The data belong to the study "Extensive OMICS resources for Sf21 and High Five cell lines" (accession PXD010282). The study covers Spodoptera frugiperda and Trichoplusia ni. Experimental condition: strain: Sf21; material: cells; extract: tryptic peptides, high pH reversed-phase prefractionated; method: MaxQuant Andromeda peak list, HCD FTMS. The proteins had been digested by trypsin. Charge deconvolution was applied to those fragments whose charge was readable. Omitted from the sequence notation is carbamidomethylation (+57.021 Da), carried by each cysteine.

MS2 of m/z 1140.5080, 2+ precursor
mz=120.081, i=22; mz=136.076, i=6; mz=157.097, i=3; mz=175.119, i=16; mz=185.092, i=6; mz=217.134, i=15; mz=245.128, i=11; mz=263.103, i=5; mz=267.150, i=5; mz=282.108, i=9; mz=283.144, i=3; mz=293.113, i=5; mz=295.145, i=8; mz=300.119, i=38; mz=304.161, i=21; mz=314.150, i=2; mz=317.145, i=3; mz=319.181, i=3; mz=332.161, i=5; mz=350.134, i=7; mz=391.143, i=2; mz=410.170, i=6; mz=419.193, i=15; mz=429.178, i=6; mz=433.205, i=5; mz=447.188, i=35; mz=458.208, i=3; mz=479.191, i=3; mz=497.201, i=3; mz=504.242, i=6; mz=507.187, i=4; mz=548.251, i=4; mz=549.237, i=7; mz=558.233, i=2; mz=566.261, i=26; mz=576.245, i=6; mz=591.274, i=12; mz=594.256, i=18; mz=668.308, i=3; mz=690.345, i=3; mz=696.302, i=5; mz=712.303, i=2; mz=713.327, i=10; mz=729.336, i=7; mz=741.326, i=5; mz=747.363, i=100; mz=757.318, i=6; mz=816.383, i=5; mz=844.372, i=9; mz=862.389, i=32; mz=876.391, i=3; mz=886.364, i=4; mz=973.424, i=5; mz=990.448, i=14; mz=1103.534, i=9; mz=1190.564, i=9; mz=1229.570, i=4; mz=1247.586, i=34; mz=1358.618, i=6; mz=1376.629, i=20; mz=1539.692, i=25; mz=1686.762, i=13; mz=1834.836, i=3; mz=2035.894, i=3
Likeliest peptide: FPSDFFYEGSLQN(+0.98)GVSAEER - very strong, 99%
Mods: deamidation on N13 | Elemental formula: C102H142N24O36 | Calculated monoisotopic mass: 2279.0019 Da | Share of listed intensity explained: 91% | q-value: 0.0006 | Observed mass: 2279.001 Da | Order not shown by the fragments: F1-P2
Ion assignments: 120.081 [immonium F], 136.076 [immonium Y], 157.097 [GV internal], 175.119 [y1], 185.092 [PS internal], 217.134 [a2], 245.128 [b2], 263.103 [DF internal], 267.150 [FF-CO internal], 282.108 [PSD-H2O internal], 293.113 [YE internal], 295.145 [FF internal], 300.119 [PSD internal], 304.161 [y2], 314.150 [b3-H2O], 332.161 [b3], 350.134 [SDF internal], 410.170 [DFF internal], 419.193 [a4], 429.178 [b4-H2O], 433.205 [y3], 447.188 [b4], 458.208 [FFY internal], 497.201 [SDFF internal], 504.242 [y4], 566.261 [a5], 576.245 [b5-H2O], 591.274 [y5], 594.256 [b5], 690.345 [y6], 713.327 [a6], 741.326 [b6], 747.363 [y7], 757.318 [PSDFFY internal], 844.372 [y8-H2O], 862.389 [y8], 973.424 [y9-NH3], 990.448 [y9], 1103.534 [y10], 1190.564 [y11], 1229.570 [y12-H2O], 1247.586 [y12], 1358.618 [y13-H2O], 1376.629 [y13], 1539.692 [y14], 1686.762 [y15], 2035.894 [y18]